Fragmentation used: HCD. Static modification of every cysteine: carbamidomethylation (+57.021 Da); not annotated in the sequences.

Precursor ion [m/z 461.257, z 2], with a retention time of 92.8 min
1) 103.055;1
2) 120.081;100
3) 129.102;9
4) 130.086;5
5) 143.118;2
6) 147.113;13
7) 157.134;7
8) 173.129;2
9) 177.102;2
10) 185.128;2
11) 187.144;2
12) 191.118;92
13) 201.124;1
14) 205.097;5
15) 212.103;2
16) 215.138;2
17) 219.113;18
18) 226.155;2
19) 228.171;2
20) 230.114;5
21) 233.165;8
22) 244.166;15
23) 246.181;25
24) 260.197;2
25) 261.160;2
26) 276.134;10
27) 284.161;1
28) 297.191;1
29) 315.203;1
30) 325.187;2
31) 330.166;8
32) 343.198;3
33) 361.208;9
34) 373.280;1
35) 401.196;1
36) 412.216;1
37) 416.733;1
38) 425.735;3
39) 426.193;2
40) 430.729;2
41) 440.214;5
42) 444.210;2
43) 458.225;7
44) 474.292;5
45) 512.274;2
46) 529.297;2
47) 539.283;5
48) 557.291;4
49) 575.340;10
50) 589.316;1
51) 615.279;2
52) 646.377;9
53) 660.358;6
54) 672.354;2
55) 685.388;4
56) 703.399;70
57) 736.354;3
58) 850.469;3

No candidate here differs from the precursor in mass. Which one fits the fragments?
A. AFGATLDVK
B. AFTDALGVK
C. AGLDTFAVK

A
b and y ions matched in the spectrum: 11 for A, 7 for B and 5 for C.

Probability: 99%
Peak annotations:
mz,ion
120.081,Imm-F
129.102,y1-18
130.086,y1-17
147.113,y1
177.102,int. FG-28
187.144,int. TL-28
191.118,a2
205.097,int. FG
212.103,int. GAT-18
215.138,int. TL
219.113,b2
228.171,y2-18
230.114,int. GAT
246.181,y2
276.134,b3
330.166,int. TLD
343.198,y3-18
361.208,y3
416.733,y8-18(2+)
425.735,y8(2+)
474.292,y4
575.340,y5
646.377,y6
685.388,y7-18
703.399,y7
850.469,y8